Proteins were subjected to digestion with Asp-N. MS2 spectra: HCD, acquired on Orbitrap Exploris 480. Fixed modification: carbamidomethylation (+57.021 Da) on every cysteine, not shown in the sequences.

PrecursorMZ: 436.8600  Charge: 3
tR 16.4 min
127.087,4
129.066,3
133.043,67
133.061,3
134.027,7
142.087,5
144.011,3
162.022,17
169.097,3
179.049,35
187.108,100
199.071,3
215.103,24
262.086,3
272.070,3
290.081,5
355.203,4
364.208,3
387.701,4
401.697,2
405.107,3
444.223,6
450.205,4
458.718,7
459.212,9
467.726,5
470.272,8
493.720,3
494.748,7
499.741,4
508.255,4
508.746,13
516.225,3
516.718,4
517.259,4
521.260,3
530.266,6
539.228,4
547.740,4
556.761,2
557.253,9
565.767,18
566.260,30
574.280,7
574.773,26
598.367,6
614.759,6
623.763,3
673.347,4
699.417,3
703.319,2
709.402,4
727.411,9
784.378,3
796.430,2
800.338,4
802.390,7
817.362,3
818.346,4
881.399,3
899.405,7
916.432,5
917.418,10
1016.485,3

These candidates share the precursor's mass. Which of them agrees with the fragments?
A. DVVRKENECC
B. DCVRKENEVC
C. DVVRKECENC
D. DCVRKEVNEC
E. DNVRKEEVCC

C, namely DVVRKECENC. Looking at matched b and y ions, we get 8 for A, 5 for B, 11 for C, 5 for D and 2 for E.

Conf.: 0.99
Explained peaks: 179.05: y1 +C, 547.74: y8²⁺, 215.10: b2 +DV, 470.27: b4 +VR, 598.37: b5 +K, 727.41: b6 +E, 364.21: b6²⁺, 444.22: b7²⁺ +C, 1016.49: b8 +E, 508.75: b8²⁺, 565.77: b9²⁺ +N, 405.11: y3-NH3, 539.23: y8-NH3²⁺, 709.40: b6-H2O, 355.20: b6-H2O²⁺, 499.74: b8-H2O²⁺, 556.76: b9-H2O²⁺, 557.25: b9-NH3²⁺, 187.11: a2, 699.42: a6, 262.09: internal-EC-CO, 272.07: internal-EC-H2O, 290.08: internal-EC, 574.28: internal-RKEC, 133.04: imm(C(cam))